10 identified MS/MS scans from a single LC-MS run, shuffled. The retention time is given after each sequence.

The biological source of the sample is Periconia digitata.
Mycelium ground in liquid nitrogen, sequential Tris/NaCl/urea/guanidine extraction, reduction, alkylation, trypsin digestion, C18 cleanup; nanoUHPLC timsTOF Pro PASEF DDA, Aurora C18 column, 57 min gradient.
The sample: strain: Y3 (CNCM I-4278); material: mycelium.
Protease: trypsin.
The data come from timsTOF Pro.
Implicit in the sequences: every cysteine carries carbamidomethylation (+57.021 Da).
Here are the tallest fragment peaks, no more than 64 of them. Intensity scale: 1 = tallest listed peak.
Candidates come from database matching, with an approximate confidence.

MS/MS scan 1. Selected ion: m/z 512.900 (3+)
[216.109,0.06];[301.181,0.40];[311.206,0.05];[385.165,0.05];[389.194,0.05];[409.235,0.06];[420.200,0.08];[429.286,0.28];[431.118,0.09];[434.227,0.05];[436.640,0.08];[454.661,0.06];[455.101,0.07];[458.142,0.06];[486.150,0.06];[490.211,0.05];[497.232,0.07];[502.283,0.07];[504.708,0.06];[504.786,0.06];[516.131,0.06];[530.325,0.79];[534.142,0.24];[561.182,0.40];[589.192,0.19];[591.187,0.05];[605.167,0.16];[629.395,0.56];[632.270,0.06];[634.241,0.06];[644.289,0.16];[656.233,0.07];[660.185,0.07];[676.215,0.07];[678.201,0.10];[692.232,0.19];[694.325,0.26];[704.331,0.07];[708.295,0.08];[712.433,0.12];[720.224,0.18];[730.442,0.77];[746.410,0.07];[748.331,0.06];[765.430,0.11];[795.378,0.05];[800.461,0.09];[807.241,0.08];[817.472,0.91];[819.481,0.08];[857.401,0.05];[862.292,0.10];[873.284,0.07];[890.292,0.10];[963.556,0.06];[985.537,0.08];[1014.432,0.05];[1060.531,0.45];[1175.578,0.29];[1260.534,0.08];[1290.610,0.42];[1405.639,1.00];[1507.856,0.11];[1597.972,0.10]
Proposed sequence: MDDDGWSTVTKPGK
Match confidence: 99%
Close rivals: -
Assigned peaks:
301.18,y3+
409.24,y8++
429.29,y4+
502.28,y9++
516.13,b5-H2O+
530.33,y5+
534.14,b5+
629.40,y6+
692.23,a6+
694.33,y13-H2O++
712.43,y7-H2O+
720.22,b6+
730.44,y7+
800.46,y8-NH3+
807.24,b7+
817.47,y8+
890.29,b8-H2O+
985.54,y9-H2O+
1175.58,y11+
1290.61,y12+
1405.64,y13+
RT: 17.7 min

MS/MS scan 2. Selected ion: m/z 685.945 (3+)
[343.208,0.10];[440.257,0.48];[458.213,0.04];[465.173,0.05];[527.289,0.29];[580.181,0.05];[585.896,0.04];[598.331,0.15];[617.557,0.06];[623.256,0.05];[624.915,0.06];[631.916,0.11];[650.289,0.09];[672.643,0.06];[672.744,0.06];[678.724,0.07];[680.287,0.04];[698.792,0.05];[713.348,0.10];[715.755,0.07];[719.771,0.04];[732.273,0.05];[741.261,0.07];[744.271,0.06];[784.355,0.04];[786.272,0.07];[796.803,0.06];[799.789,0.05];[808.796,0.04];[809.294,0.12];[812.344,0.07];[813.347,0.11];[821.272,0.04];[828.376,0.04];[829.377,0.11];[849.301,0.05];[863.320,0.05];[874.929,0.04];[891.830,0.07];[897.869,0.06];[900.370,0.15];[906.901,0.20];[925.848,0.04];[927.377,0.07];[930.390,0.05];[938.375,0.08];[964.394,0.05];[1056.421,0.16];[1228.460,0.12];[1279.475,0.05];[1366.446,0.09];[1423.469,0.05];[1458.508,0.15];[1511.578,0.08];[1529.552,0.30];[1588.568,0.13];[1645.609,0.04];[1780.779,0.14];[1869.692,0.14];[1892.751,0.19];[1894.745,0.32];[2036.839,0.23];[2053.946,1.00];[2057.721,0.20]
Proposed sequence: DKFEEYDEGDDDASPPAR
Match confidence: 99%
Close rivals: -
Assigned peaks:
343.21,y3+
440.26,y4+
527.29,y5+
598.33,y6+
680.29,precursor-NH3+++
713.35,y7+
799.79,b14-H2O++
808.80,b14++
812.34,b6+
828.38,y8+
897.87,y16-H2O++
927.38,b7+
1056.42,b8+
1228.46,b10+
1458.51,b12+
1529.55,b13+
RT: 17.0 min

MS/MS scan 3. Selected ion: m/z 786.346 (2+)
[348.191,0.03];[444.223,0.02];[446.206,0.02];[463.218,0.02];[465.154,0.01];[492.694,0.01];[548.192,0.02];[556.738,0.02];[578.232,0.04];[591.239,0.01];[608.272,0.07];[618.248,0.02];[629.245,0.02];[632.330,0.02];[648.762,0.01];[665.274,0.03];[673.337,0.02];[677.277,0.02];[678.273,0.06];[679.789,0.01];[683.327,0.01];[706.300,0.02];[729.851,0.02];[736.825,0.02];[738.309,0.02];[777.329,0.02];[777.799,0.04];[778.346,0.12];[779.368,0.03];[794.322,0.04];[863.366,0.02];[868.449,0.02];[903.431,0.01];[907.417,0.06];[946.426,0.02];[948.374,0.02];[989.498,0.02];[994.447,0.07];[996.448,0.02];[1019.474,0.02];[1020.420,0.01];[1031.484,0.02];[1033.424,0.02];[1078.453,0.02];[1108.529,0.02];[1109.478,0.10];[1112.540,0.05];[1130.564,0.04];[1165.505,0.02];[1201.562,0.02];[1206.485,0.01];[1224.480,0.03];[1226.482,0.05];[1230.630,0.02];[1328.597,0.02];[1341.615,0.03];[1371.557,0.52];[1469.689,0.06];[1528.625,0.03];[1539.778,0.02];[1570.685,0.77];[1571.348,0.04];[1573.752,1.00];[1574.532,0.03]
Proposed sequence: TVFDDSEGINSEMK
Match confidence: 99%
Close rivals: -
Assigned peaks:
348.19,b3+
463.22,b4+
591.24,y5-NH3+
608.27,y5+
665.27,b6+
677.28,y12-H2O++
777.33,precursor-H2O++
794.32,b7+
907.42,y8+
946.43,b9-H2O+
994.45,y9+
1078.45,b10+
1109.48,y10+
1165.51,b11+
1206.49,y11-H2O+
1371.56,y12+
RT: 26.1 min

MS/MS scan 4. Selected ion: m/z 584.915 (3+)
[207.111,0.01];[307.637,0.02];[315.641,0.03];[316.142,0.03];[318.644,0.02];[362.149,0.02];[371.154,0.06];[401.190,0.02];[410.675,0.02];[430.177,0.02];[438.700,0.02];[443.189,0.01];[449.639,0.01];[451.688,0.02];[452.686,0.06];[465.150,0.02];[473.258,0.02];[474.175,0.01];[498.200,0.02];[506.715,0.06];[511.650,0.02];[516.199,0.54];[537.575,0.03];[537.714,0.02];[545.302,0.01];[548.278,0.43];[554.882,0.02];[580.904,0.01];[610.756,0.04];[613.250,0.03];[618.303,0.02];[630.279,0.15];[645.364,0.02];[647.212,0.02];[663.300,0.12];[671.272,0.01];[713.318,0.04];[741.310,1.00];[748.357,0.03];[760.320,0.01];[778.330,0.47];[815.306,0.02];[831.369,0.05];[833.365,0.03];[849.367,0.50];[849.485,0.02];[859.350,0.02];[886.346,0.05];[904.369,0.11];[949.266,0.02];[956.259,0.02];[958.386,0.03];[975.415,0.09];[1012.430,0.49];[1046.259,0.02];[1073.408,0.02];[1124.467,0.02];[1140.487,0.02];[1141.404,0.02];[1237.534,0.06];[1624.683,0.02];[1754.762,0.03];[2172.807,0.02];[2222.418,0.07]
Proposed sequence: REDDPQYADDPEFR
Match confidence: 99%
Close rivals: -
Assigned peaks:
362.15,b6-H2O++
371.15,b6++
452.69,b7++
498.20,y8-NH3++
506.72,y8++
516.20,b4+
548.28,y4+
610.76,y10-NH3++
613.25,b5+
663.30,y5+
713.32,a6+
741.31,b6+
760.32,y6-H2O+
778.33,y6+
849.37,y7+
904.37,b7+
958.39,b8-NH3+
975.42,b8+
1012.43,y8+
1073.41,b9-NH3+
1140.49,y9+
1237.53,y10+
RT: 16.5 min

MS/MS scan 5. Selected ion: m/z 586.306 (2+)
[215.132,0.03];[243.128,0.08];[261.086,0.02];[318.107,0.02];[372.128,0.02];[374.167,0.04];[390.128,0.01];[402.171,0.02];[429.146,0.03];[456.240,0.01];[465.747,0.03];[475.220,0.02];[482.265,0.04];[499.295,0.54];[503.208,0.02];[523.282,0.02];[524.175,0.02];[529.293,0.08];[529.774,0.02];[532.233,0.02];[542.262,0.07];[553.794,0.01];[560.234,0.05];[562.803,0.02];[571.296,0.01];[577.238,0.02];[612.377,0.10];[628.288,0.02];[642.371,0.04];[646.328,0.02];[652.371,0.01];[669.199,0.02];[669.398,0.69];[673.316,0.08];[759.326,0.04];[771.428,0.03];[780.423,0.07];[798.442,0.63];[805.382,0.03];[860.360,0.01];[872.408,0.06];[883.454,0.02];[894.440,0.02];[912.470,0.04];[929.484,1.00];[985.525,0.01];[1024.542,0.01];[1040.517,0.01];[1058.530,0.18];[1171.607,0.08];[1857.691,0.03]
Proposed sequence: LEMEGLPNLR
Match confidence: 99%
Close rivals: -
Assigned peaks:
243.13,b2+
261.09,EM internal
318.11,MEG internal
374.17,b3+
390.13,EME internal
456.24,y8-H2O++
475.22,a4+
482.27,y4-NH3+
499.30,y4+
503.21,b4+
560.23,b5+
612.38,y5+
652.37,y6-NH3+
669.40,y6+
673.32,b6+
780.42,y7-H2O+
798.44,y7+
929.48,y8+
1040.52,y9-H2O+
1058.53,y9+
1171.61,precursor+
RT: 30.3 min

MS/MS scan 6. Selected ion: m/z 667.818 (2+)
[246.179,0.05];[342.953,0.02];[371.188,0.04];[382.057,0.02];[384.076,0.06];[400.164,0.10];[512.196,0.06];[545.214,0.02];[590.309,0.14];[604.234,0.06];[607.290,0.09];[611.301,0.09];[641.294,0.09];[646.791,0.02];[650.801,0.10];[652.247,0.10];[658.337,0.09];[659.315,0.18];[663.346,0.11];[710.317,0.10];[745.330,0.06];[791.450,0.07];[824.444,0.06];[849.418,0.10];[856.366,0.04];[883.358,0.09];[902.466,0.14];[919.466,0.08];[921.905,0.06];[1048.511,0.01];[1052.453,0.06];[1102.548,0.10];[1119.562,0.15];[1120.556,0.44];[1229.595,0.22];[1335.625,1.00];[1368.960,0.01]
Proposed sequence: SQAEESLSQEVK
Match confidence: 99%
Close rivals: -
Assigned peaks:
246.18,y2+
545.21,b5+
590.31,y5+
745.33,b7+
919.47,y8+
1048.51,y9+
1229.60,y11-H2O+
RT: 13.6 min

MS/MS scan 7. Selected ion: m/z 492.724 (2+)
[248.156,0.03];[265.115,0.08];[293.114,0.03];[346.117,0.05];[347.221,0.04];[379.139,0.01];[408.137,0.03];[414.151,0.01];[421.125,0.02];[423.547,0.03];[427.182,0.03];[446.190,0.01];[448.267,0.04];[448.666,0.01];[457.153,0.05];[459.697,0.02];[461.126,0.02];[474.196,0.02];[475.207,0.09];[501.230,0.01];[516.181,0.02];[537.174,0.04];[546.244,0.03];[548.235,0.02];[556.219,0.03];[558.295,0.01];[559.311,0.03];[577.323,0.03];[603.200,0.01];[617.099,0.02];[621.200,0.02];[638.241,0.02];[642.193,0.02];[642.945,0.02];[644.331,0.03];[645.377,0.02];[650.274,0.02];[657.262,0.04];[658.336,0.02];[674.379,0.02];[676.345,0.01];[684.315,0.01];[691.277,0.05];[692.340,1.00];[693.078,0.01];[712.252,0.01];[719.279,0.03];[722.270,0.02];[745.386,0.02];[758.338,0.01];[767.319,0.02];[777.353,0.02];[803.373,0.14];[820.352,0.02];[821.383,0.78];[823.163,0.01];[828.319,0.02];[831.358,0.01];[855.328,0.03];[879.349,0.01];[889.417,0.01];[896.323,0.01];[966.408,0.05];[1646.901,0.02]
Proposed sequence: YEDETVTK
Match confidence: 99%
Close rivals: -
Assigned peaks:
248.16,y2+
265.12,a2+
293.11,b2+
347.22,y3+
408.14,b3+
448.27,y4+
537.17,b4+
559.31,y5-H2O+
577.32,y5+
638.24,b5+
692.34,y6+
719.28,b6-H2O+
803.37,y7-H2O+
820.35,b7-H2O+
821.38,y7+
RT: 6.0 min

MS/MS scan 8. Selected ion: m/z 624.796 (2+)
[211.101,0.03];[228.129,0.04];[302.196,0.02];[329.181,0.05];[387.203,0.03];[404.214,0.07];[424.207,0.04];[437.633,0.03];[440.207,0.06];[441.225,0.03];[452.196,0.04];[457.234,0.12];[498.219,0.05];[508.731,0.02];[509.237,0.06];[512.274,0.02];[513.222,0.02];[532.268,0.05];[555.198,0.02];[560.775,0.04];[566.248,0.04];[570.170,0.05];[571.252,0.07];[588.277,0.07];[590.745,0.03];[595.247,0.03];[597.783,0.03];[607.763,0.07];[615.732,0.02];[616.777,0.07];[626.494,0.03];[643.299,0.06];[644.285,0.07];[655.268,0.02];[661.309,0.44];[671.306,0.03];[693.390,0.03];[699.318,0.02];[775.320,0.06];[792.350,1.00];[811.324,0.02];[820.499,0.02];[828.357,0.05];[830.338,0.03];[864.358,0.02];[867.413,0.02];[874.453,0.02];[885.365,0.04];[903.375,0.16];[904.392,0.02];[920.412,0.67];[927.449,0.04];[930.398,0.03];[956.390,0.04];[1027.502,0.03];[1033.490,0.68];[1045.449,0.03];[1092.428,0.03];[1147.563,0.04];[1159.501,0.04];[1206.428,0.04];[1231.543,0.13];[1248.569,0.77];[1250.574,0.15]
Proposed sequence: TNLQMEQQEK
Match confidence: 99%
Close rivals: -
Assigned peaks:
329.18,b3+
404.21,y3+
440.21,b4-NH3+
452.20,y7-NH3++
457.23,b4+
508.73,y8-NH3++
532.27,y4+
571.25,b5-NH3+
588.28,b5+
643.30,y5-H2O+
644.29,y5-NH3+
661.31,y5+
699.32,b6-H2O+
775.32,y6-NH3+
792.35,y6+
828.36,b7-NH3+
903.38,y7-NH3+
920.41,y7+
956.39,b8-NH3+
1033.49,y8+
RT: 10.3 min

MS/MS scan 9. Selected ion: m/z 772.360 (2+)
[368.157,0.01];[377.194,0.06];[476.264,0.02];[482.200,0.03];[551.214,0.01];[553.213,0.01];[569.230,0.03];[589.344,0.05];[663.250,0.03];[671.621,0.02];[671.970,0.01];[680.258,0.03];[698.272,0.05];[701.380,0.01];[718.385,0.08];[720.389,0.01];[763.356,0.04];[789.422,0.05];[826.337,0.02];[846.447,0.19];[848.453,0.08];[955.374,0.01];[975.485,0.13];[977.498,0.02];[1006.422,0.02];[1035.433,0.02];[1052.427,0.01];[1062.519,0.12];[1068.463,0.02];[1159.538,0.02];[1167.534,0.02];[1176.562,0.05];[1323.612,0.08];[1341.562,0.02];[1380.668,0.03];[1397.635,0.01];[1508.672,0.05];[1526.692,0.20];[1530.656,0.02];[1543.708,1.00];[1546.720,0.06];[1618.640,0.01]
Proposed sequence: YGFNSEGAELVAMR
Match confidence: 99%
Close rivals: -
Assigned peaks:
368.16,b3+
377.19,y3+
476.26,y4+
482.20,b4+
551.21,b5-H2O+
569.23,b5+
589.34,y5+
680.26,b6-H2O+
698.27,b6+
718.39,y6+
763.36,precursor-H2O++
789.42,y7+
826.34,b8+
846.45,y8+
955.37,b9+
975.49,y9+
1062.52,y10+
1068.46,b10+
1159.54,y11-NH3+
1167.53,b11+
1176.56,y11+
1323.61,y12+
1380.67,y13+
1543.71,precursor+
RT: 30.4 min

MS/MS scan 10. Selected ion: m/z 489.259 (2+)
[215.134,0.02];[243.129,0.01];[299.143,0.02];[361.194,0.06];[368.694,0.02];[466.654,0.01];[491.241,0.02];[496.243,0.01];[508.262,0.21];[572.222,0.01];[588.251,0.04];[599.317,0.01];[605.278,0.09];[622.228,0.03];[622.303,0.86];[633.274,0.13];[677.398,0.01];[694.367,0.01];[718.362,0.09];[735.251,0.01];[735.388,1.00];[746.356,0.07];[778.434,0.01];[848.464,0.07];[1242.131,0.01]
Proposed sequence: EIINFWR
Match confidence: 99%
Close rivals: -
Assigned peaks:
215.13,a2+
243.13,b2+
361.19,y2+
508.26,y3+
599.32,b5-H2O+
605.28,y4-NH3+
622.30,y4+
718.36,y5-NH3+
735.39,y5+
848.46,y6+
RT: 32.7 min